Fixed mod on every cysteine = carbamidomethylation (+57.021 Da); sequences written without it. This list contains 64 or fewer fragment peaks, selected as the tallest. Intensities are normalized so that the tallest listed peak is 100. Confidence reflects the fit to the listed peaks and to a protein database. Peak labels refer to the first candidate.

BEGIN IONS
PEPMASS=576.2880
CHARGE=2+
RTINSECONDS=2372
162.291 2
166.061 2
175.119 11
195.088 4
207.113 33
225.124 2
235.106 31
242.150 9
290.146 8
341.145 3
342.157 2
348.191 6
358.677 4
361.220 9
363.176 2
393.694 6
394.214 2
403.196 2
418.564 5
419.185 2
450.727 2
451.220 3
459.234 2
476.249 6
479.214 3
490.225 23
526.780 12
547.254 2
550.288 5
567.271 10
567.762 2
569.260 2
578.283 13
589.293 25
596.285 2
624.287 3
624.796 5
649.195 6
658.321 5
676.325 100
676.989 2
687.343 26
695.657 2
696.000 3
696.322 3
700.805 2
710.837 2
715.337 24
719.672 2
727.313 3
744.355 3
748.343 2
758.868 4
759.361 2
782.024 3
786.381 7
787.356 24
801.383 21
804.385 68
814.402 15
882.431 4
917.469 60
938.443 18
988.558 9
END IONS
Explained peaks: y6+ at 676.325, y7+ at 804.385, y8+ at 917.469, a2+ at 207.113, b2+ at 235.106, y5+ at 589.293, y7-NH3+ at 787.356, y4+ at 490.225, y1+ at 175.119, int LQ at 242.150, y2+ at 290.146, b3+ at 348.191, y7-H2O++ at 393.694, b4+ at 476.249, y3+ at 419.185, y8++ at 459.234, y8-NH3++ at 450.727
Top candidate: AYLQSVAEDR
ID confidence: near certain, 99%
Formula: C49H78N14O18
Calculated monoisotopic mass: 1150.5619 Da
Matched intensity: 61%
Cleavages seen: 8 of 9

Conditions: Material from Carassius carassius was analysed. Conditions of this sample: material: brain; extract: phosphopeptides (TiO2 enrichment). Digested with trypsin. Acquired on Q Exactive.